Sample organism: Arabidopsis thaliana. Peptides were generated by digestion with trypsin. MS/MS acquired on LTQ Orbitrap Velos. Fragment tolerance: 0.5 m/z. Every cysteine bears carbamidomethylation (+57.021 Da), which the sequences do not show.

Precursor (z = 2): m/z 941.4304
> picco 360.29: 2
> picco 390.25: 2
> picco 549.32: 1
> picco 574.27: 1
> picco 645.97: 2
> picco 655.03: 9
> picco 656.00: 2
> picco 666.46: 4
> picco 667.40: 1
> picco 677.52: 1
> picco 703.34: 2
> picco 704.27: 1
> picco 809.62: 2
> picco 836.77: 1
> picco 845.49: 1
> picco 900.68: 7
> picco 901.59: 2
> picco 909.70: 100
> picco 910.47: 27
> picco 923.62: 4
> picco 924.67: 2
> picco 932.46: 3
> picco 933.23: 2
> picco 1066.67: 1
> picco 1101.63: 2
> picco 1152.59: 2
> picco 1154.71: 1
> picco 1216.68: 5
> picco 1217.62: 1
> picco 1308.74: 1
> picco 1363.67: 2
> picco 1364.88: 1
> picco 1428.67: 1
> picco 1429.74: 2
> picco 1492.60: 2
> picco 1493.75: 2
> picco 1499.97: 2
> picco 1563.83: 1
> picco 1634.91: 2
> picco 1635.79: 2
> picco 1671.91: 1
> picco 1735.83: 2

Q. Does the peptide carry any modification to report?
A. Yes: cyclisation to pyroglutamate on the N-terminus and oxidation on M3.

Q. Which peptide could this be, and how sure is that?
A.
- [-17.0265]-QSM[+15.9949]LDEIERDFEAATK (99%)

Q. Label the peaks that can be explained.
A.
y4 390.25
y11^2 655.03
y6 666.46
y6 M+1 667.40
parent-18^2 932.46
b10 1216.68
b10 M+1 1217.62
b11 1363.67
b12 1492.60
b12 M+1 1493.75
b14 1634.91
b14 M+1 1635.79
b15 1735.83

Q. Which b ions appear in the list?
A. b10, b11, b12, b14 and b15.